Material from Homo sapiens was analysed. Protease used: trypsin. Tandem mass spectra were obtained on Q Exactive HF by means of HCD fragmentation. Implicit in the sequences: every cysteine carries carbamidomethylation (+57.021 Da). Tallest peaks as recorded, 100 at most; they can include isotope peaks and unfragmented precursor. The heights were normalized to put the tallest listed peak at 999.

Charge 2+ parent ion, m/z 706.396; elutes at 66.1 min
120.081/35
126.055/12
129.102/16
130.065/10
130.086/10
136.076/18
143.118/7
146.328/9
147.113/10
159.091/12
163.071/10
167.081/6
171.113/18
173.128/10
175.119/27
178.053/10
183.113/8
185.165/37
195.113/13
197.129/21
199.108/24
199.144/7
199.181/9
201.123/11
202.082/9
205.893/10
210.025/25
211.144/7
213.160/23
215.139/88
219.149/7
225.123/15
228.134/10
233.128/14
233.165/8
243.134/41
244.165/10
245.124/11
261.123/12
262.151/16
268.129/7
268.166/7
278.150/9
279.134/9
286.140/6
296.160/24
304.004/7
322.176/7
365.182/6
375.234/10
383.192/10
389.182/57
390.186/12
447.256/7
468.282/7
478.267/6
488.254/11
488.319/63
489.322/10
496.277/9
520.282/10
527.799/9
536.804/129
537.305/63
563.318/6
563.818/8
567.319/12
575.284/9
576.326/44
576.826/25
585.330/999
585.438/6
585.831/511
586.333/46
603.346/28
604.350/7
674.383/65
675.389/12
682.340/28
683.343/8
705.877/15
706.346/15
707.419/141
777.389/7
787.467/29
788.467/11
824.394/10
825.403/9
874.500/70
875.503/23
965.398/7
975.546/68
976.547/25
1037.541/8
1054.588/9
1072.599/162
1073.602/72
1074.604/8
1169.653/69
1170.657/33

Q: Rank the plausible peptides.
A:
1. ELPPTSLADLISR (99%)

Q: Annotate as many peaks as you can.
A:
* 585.330 = y11++
* 585.831 = y11++ iso1
* 1072.599 = y10
* 536.804 = y10++
* 215.139 = a2
* 1073.602 = y10 iso1
* 874.500 = y8
* 1169.653 = y11
* 975.546 = y9
* 674.383 = y6
* 537.305 = y10++ iso1
* 488.319 = y4
* 586.333 = y11++ iso2
* 576.326 = y11-H2O++
* 243.134 = b2
* 1170.657 = y11 iso1
* 787.467 = y7
* 603.346 = y5
* 175.119 = y1
* 576.826 = y11-H2O++ iso1
* 976.547 = y9 iso1
* 296.160 = int. PPT
* 199.108 = int. PT
* 875.503 = y8 iso1
* 171.113 = int. PT-CO
* 262.151 = y2
* 225.123 = b2-H2O
* 195.113 = int. PP
* 675.389 = y6 iso1
* 201.123 = int. SL
* 788.467 = y7 iso1
* 245.124 = y2-NH3
* 173.128 = int. SL-CO
* 489.322 = y4 iso1
* 383.192 = int. PPTS
* 375.234 = y3
* 1054.588 = y10-H2O
* 496.277 = int. PPTSL
* 527.799 = y10-H2O++
* 278.150 = int. PPT-H2O
* 1074.604 = y10 iso2
* 183.113 = int. SL-H2O
* 211.144 = int. LP
* 268.129 = int. PTS-H2O
* 604.350 = y5 iso1
* 322.176 = b3-H2O
* 286.140 = int. PTS

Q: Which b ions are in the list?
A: b2.

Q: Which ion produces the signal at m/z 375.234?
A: The signal at m/z 375.234 is annotated y3: the last 3 residues (ISR), charge 1+.

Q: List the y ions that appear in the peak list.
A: y1, y2, y3, y4, y5, y6, y7, y8, y9, y10 and y11.

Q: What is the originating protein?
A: NACHT, LRR and PYD domains-containing protein 4 (NLRP4, Q96MN2), residues 195 to 207.